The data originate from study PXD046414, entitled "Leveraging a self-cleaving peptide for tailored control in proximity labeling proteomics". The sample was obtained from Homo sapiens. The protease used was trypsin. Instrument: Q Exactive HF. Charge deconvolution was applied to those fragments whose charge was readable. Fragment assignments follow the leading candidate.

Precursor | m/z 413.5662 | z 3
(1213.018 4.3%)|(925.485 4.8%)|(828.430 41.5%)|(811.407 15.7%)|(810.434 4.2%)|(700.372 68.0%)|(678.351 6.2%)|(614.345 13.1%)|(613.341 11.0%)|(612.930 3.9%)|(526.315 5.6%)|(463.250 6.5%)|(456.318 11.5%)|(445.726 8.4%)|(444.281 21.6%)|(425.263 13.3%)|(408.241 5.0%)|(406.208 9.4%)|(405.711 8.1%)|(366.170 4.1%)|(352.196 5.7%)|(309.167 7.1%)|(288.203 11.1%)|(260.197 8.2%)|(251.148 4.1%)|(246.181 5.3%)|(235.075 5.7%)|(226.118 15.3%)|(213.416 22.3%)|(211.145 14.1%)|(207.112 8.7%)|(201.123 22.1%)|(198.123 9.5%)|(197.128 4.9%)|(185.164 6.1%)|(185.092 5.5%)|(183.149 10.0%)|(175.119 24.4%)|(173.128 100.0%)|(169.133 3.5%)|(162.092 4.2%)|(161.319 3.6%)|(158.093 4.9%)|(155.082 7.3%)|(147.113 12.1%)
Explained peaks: 173.128 (a2) | 700.372 (y6) | 828.430 (y7) | 175.119 (y1) | 201.123 (b2) | 811.407 (y7-NH3) | 226.118 (internal-PQ) | 211.145 (internal-LP) | 425.263 (y3) | 288.203 (y2) | 613.341 (y5) | 183.149 (internal-LP-CO) | 198.123 (internal-PQ-CO) | 406.208 (y7-NH3++) | 405.711 (y7-H2O++) | 309.167 (y8+++) | 463.250 (y8++) | 352.196 (internal-THI) | 526.315 (y4) | 408.241 (y3-NH3) | 158.093 (y1-NH3) | 925.485 (y8) | 251.148 (internal-HI)
ID: SILPQSSTHIR, probability 0.99
Modifications: none
Calculated mass: 1237.6779 Da
Mass error: -0.9 ppm
Matched intensity: 70%
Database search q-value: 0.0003
Measured neutral mass: 1237.677 Da